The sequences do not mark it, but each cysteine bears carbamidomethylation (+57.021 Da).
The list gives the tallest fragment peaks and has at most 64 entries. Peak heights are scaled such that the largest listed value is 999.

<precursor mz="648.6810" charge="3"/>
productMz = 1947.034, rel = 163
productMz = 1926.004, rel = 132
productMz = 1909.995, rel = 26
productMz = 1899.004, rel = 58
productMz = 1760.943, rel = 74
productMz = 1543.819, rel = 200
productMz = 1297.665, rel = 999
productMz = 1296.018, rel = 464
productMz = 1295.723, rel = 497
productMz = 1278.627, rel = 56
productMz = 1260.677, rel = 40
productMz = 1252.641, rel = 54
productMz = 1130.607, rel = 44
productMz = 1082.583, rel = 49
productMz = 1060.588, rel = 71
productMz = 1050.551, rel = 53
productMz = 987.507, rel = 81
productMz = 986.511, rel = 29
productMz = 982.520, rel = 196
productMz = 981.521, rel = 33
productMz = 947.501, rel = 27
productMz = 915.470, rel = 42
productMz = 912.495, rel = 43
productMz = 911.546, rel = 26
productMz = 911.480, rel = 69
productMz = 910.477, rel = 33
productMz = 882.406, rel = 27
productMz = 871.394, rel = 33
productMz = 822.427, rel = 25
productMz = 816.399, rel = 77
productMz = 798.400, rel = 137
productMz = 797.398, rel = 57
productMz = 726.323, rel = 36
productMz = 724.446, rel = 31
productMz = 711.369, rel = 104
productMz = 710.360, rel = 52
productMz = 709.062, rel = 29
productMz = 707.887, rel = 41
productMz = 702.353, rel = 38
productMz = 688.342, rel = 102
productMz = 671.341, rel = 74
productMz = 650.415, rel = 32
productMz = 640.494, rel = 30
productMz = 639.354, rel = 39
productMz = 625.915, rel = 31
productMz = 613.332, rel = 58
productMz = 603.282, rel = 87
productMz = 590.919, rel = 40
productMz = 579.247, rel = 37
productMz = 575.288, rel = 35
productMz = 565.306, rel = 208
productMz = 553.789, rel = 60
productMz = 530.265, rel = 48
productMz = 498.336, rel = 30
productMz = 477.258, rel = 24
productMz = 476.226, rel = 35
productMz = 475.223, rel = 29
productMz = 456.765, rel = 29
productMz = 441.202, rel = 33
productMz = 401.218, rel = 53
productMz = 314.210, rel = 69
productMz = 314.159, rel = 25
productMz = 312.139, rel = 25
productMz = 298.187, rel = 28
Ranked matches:
* WK[hydroxyisobutyryl]EATIPGHLNSYTIK, very low
Neutral mass: 1943.021 Da
Interpreted peaks: b2 = 401.218, b3 = 530.265, b9++ = 553.789, y10++ = 565.306, y11-NH3++ = 613.332, b5 = 702.353, y13++ = 707.887, b6-NH3 = 798.400, b7 = 912.495, y14 = 1543.819

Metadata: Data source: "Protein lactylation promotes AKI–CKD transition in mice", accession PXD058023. The sample originates from Mus musculus. Experimental condition: material: kidney. The proteins had been digested by trypsin. The instrument was timsTOF Pro. Peaks come from MaxQuant's processed lists, in which most multiply charged fragments are given as 1+.